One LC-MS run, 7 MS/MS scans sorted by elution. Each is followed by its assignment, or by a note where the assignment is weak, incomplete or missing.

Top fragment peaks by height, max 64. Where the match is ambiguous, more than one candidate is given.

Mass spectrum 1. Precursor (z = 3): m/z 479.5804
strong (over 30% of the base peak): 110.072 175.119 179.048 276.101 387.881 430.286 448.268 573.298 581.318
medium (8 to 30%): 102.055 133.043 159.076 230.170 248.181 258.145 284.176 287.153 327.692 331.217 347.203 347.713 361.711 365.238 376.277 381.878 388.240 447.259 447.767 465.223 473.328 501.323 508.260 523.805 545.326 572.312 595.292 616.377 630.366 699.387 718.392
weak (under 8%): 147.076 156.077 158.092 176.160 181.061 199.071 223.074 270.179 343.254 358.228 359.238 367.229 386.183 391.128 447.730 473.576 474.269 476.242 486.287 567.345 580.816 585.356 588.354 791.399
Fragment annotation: 175.12 -> y1+ +R | 347.20 -> y3+ +TA | 476.24 -> y4+ +E | 573.30 -> y5+ +P | 287.15 -> y5++ | 388.24 -> b2+ +(tmt)-AS | 501.32 -> b3+ +I | 630.37 -> b4+ +E | 158.09 -> y1-NH3+ | 473.33 -> a3+ | 102.06 -> E immonium | 133.04 -> C(cam) immonium | 230.17 -> intact tag
Peptide: (tmt)-ASIEC(cam)APETAR at M+3 - fairly high
Modifications: a TMT 6/10/11-plex tag on the N-terminus and carbamidomethylation on C5 | Elemental formula: C56[13C]4H101N16[15N]O21S | Precursor neutral mass: 1435.719 Da (M+3 peak) | Stretches of unproven order: A1-S2, C5-A6, T9-A10

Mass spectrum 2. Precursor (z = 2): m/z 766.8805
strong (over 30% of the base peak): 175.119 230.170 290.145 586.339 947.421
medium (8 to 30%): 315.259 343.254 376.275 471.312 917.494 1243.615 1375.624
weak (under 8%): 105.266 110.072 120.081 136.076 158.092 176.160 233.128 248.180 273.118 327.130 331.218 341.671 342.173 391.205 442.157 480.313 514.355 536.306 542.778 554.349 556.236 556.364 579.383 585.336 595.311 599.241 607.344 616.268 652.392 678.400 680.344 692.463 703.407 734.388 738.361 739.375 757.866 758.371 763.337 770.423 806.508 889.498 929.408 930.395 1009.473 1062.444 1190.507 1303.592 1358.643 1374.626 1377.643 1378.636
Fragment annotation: 175.12 -> y1+ +R | 290.15 -> y2+ +D | 616.27 -> y5+ +PNN(deam) | 763.34 -> y6+ +F | 947.42 -> y8+ +PS | 1062.44 -> y9+ +D | 1190.51 -> y10+ +Q | 343.25 -> b1+ +(tmt)-L | 471.31 -> b2+ +Q | 586.34 -> b3+ +D | 770.42 -> b5+ +PS | 917.49 -> b6+ +F | 1243.62 -> b9+ +PNN(deam) | 1358.64 -> b10+ +D | 158.09 -> y1-NH3+ | 273.12 -> y2-NH3+ | 599.24 -> y5-NH3+ | 929.41 -> y8-H2O+ | 930.40 -> y8-NH3+ | 315.26 -> a1+ | 889.50 -> a6+ | 758.37 -> precursor-NH3++ | 327.13 -> internal PNN(deam) | 442.16 -> internal PNN(deam)D | 120.08 -> F immonium | 230.17 -> intact tag
Peptide: (tmt)-LQDPSFPNN(deam)DR - high
Modifications: a TMT 6/10/11-plex tag on the N-terminus and deamidation on N9 | Elemental formula: C63[13C]4H102N17[15N]O23 | Precursor neutral mass: 1531.746 Da | Stretches of unproven order: P4-S5, P7-N9

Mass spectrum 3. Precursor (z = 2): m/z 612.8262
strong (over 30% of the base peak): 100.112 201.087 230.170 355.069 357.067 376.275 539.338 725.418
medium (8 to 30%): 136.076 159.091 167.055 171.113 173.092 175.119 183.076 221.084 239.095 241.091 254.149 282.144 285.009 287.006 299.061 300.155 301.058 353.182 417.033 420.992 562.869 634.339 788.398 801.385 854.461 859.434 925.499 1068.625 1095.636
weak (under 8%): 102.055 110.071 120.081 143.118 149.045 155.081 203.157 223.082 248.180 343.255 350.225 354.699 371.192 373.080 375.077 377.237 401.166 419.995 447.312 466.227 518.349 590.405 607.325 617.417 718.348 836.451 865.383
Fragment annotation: 376.28 -> y1+ +K(tmt) | 539.34 -> y2+ +Y | 725.42 -> y3+ +W | 854.46 -> y4+ +E | 925.50 -> y5+ +A | 201.09 -> b2+ +EA | 300.16 -> b3+ +V | 371.19 -> b4+ +A | 836.45 -> y4-H2O+ | 183.08 -> b2-H2O+ | 282.14 -> b3-H2O+ | 353.18 -> b4-H2O+ | 102.06 -> a1+ | 173.09 -> a2+ | 136.08 -> Y immonium | 159.09 -> W immonium | 230.17 -> intact tag
Peptide: EAVAEWYK(tmt) - high
Modifications: a TMT 6/10/11-plex tag on K8 | Elemental formula: C55[13C]4H86N11[15N]O16 | Protein: Aminotransferase (DQK91_06245, A0A6P1ZI72) | Taxon: Oceanidesulfovibrio marinus | Precursor neutral mass: 1223.638 Da | Stretches of unproven order: E1-A2

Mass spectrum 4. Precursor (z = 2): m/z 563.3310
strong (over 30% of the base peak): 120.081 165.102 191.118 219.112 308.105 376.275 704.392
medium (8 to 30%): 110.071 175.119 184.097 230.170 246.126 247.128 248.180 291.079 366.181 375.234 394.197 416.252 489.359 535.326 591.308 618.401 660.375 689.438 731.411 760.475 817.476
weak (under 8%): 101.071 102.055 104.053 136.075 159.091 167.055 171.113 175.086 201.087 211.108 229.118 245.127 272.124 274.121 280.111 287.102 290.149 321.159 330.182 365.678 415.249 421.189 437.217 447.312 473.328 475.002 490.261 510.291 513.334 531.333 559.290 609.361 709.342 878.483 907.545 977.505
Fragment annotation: 376.28 -> y1+ +K(tmt) | 489.36 -> y2+ +I | 618.40 -> y3+ +E | 689.44 -> y4+ +A | 760.48 -> y5+ +A | 907.55 -> y6+ +F | 219.11 -> b2+ +AF | 366.18 -> b3+ +F | 437.22 -> b4+ +A | 191.12 -> a2+ | 272.12 -> internal AAE | 290.15 -> internal FAA | 102.06 -> E immonium | 120.08 -> F immonium | 230.17 -> intact tag
Peptide: AFFAAEIK(tmt) - high
Modifications: a TMT 6/10/11-plex tag on K8 | Elemental formula: C52[13C]4H85N10[15N]O13 | Precursor neutral mass: 1124.647 Da | Stretches of unproven order: A1-F2

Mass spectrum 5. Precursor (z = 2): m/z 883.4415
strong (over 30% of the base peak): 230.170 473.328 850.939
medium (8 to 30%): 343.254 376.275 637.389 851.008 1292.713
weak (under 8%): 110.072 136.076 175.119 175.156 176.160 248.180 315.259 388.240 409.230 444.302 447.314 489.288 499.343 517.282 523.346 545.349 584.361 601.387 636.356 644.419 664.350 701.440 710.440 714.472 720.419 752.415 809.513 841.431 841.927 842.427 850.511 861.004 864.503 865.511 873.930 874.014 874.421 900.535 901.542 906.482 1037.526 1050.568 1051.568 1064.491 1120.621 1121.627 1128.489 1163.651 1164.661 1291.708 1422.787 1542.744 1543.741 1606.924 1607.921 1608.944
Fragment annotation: 376.28 -> y1+ +K(tmt) | 523.35 -> y2+ +F | 637.39 -> y3+ +N | 752.42 -> y4+ +D | 388.24 -> b2+ +(tmt)-GT | 517.28 -> b3+ +E | 664.35 -> b4+ +F | 1128.49 -> b8+ | 1037.53 -> y7-CH4SO+ | 1064.49 -> b8-CH4SO+ | 489.29 -> a3+ | 636.36 -> a4+ | 850.94 -> precursor-CH4SO++ | 873.93 -> precursor-H2O++ | 874.42 -> precursor-NH3++ | 230.17 -> intact tag
Peptide: (tmt)-GTEFM(ox)AMDNFK(tmt) at M+1 - medium; or (tmt)-GTEFMAM(ox)DNFK(tmt) at M+1 - very low
These differ only in where the modification sits.
Protein: Lipoprotein (DQK91_13625, A0A6P1ZEJ6) | Taxon: Oceanidesulfovibrio marinus | Precursor neutral mass: 1764.868 Da (M+1 peak)

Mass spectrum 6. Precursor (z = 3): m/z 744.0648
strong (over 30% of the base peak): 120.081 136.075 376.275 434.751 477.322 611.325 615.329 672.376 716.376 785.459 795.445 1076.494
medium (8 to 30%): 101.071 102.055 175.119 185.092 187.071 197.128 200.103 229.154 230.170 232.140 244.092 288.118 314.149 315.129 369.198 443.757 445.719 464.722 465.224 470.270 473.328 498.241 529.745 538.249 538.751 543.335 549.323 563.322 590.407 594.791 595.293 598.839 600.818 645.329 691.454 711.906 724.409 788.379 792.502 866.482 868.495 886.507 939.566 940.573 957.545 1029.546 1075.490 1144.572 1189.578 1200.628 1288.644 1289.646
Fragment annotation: 175.12 -> y1+ +R | 232.14 -> y2+ +G | 369.20 -> y3+ +H | 498.24 -> y4+ +E | 611.33 -> y5+ +L | 724.41 -> y6+ +I | 795.45 -> y7+ +A | 866.48 -> y8+ +A | 1029.55 -> y9+ +Y | 1144.57 -> y10+ +D | 543.34 -> b3+ +(tmt)-EAL | 672.38 -> b4+ +E | 785.46 -> b5+ +L | 886.51 -> b6+ +T | 957.55 -> b7+ +A | 1200.63 -> b9+ +QD | 868.50 -> b6-H2O+ | 315.13 -> internal AQD | 101.07 -> Q immonium | 102.06 -> E immonium | 136.08 -> Y immonium | 230.17 -> intact tag
Peptide: (tmt)-EALELTAQDYAAILEHGR at M+1 - high
Modifications: a TMT 6/10/11-plex tag on the N-terminus | Elemental formula: C95[13C]4H158N25[15N]O32 | Precursor neutral mass: 2229.173 Da (M+1 peak) | Stretches of unproven order: E1-L3

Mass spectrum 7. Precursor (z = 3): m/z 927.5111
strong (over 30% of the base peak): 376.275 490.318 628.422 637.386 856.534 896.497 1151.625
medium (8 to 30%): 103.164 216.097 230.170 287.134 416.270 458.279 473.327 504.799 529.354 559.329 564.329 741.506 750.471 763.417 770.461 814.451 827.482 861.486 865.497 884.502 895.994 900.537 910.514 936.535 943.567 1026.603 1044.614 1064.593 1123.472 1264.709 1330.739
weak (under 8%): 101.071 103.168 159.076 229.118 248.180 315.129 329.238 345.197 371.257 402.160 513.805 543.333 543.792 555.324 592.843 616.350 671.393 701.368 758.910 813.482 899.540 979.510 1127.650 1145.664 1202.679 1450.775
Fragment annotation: 376.28 -> y1+ +K(tmt) | 490.32 -> y2+ +N | 637.39 -> y3+ +F | 750.47 -> y4+ +L | 865.50 -> y5+ +D | 936.54 -> y6+ +A | 1064.59 -> y7+ +Q | 1151.63 -> y8+ +S | 1264.71 -> y9+ +L | 1450.78 -> y11+ +N(deam)A | 416.27 -> b2+ +(tmt)-SV | 529.35 -> b3+ +L | 628.42 -> b4+ +V | 741.51 -> b5+ +L | 856.53 -> b6+ +D | 943.57 -> b7+ +S | 1044.61 -> b8+ +T | 1145.66 -> b9+ +T | 1202.68 -> b10+ +G | 1330.74 -> b11+ +Q | 1026.60 -> b8-H2O+ | 1127.65 -> b9-H2O+ | 159.08 -> internal TG | 216.10 -> internal SQ | 229.12 -> internal LD | 287.13 -> internal TGQ | 315.13 -> internal QN(deam)A | 402.16 -> internal TGQN(deam) | 101.07 -> Q immonium | 230.17 -> intact tag
Peptide: (tmt)-SVLVLDSTTGQN(deam)ALSQADLFNK(tmt) - fairly high
Modifications: a TMT 6/10/11-plex tag on the N-terminus, deamidation on N12 and a TMT 6/10/11-plex tag on K22 | Elemental formula: C116[13C]8H204N28[15N]2O41 | Protein: Signal recognition particle receptor FtsY (ftsY, A0ABX6NIW8) | Taxon: Oceanidesulfovibrio marinus | Precursor neutral mass: 2779.511 Da | Stretches of unproven order: S1-V2, N12-A13

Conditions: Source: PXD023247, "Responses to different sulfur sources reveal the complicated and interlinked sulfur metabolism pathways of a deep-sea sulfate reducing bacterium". Species sampled: Oceanidesulfovibrio marinus. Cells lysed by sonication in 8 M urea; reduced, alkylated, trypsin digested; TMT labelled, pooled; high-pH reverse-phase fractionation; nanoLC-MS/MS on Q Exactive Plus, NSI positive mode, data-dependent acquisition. Recorded for this sample: run type: fraction series; strain: CS1; material: cells. Digest: trypsin. Instrument used: Q Exactive Plus. Fragmentation used: HCD.